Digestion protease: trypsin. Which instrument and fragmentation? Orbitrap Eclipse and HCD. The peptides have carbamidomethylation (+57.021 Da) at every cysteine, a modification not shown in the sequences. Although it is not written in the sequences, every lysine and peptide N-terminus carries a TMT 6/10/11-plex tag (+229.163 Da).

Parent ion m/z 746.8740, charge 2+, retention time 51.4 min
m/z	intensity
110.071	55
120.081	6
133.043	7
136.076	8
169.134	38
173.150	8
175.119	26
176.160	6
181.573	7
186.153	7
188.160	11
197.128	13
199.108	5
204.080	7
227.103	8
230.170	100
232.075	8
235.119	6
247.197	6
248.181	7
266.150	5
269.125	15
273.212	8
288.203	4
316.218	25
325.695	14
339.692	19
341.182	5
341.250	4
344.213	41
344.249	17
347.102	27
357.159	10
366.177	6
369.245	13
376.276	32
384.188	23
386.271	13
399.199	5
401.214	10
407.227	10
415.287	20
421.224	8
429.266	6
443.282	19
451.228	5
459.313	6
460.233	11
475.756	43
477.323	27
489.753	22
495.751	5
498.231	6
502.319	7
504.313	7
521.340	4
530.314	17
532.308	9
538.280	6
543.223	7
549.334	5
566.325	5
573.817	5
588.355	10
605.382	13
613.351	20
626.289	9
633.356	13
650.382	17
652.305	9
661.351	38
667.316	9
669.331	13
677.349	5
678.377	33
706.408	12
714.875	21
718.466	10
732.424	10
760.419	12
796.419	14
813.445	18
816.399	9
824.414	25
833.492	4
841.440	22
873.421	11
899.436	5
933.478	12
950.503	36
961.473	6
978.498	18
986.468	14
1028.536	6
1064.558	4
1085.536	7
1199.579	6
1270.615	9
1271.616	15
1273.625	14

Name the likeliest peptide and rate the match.
1) NVSM(ox)FPGNPER (prob. 99%)

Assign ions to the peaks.
y1	175.119
y3	401.214
y6	669.331
y7	816.399
b1	344.213
b2	443.282
b3	530.314
b4	677.349
b5	824.414
b7	978.498
y3-NH3	384.188
y4-NH3	498.231
y6-NH3	652.305
y8-CH4SO	899.436
y9-CH4SO	986.468
y10-CH4SO	1085.536
b4-CH4SO	613.351
b5-CH4SO	760.419
b7-NH3	961.473
b8-CH4SO	1028.536
a1	316.218
a2	415.287
a3	502.319
a5	796.419
a7	950.503
p-CH4SO 2+	714.875
internal PGN	269.125
internal PGNP	366.177
imm F	120.081
tag ion	230.170